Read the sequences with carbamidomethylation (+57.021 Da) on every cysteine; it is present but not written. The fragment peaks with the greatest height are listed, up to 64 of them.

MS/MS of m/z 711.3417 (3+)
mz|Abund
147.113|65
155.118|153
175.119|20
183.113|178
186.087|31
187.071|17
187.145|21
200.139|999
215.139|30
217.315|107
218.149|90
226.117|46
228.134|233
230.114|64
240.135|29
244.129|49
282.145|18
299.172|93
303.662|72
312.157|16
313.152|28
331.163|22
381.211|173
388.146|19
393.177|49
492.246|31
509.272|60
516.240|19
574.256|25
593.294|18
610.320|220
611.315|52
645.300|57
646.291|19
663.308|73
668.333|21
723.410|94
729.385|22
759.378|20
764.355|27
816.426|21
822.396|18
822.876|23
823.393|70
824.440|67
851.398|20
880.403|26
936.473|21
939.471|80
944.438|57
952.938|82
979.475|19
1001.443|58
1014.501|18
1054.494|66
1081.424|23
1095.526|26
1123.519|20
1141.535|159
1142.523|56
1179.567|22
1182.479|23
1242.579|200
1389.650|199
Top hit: NIANSDKFTSDDTITQYAK
Probability: 0.99
Could also be: n/a
PTMs: none
Monoisotopic mass: 2131.0069 Da
Share of listed intensity explained: 71%
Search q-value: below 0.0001
Residues the ladder does not order: N1-I2, N4-D6
Interpreted peaks:
| m/z | ion |
|---|---|
| 147.113 | y_1 |
| 218.149 | y_2 |
| 381.211 | y_3 |
| 509.272 | y_4 |
| 610.320 | y_5 |
| 723.410 | y_6 |
| 824.440 | y_7 |
| 939.471 | y_8 |
| 1054.494 | y_9 |
| 1141.535 | y_10 |
| 1242.579 | y_11 |
| 1389.650 | y_12 |
| 759.378 | y_13++ |
| 952.938 | y_17++ |
| 228.134 | b_2 |
| 299.172 | b_3 |
| 492.246 | y_4-NH3 |
| 593.294 | y_5-NH3 |
| 1123.519 | y_10-H2O |
| 851.398 | y_15-H2O++ |
| 944.438 | y_17-NH3++ |
| 282.145 | b_3-NH3 |
| 200.139 | a_2 |
| 186.087 | int AN |
| 187.145 | int TI-CO |
| 215.139 | int TI |
| 230.114 | int TQ |
| 244.129 | int DK |
| 313.152 | int SDK-H2O |
| 331.163 | int SDK |
| 388.146 | int ANSD |
| 393.177 | int TQY |

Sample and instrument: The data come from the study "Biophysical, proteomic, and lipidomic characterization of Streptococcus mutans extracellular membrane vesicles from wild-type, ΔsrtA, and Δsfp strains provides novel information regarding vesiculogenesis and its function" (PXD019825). Taxon: Streptococcus mutans serotype C. Experimental condition: material: cytoplasmic membrane; medium: Terleckyj defined medium; genotype: wild type. The protein sample was treated with trypsin for digestion. Acquisition instrument: Q Exactive HF.